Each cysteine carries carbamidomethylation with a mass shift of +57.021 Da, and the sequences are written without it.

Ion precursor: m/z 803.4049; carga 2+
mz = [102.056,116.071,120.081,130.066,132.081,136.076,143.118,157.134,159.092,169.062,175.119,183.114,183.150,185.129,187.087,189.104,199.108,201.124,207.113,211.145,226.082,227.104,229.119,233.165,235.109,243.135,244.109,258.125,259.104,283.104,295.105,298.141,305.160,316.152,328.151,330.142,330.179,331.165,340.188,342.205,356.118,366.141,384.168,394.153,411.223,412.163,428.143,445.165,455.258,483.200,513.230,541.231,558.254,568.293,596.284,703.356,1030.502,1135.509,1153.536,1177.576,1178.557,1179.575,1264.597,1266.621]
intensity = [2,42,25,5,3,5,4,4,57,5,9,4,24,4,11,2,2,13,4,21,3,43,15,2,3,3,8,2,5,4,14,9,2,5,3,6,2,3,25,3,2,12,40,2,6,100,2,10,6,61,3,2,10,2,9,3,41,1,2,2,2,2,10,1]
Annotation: y1 +R (175.119), y5 (703.356), y8 +PET (1030.502), y9 +F (1177.576), y10 +S (1264.597), b2 +ID (229.119), b3 +I (342.205), y2-NH3 (305.160), b4-H2O (411.223), b11-H2O (1266.621), a2 (201.124), E immonium (102.056), F immonium (120.081)
Proposed sequence: IDISFPETSFFFR
Match confidence: 99%
PTMs: none
Share of listed intensity explained: 18%
From protein: AMP-dependent synthetase/ligase domain-containing protein (HMPREF9195_00713, A0AA87NSS9)
Stretches of unproven order: I1-D2, P6-T8, S9-F12

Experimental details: Peptides were generated by digestion with trypsin. The experiment used Q Exactive as its mass spectrometer.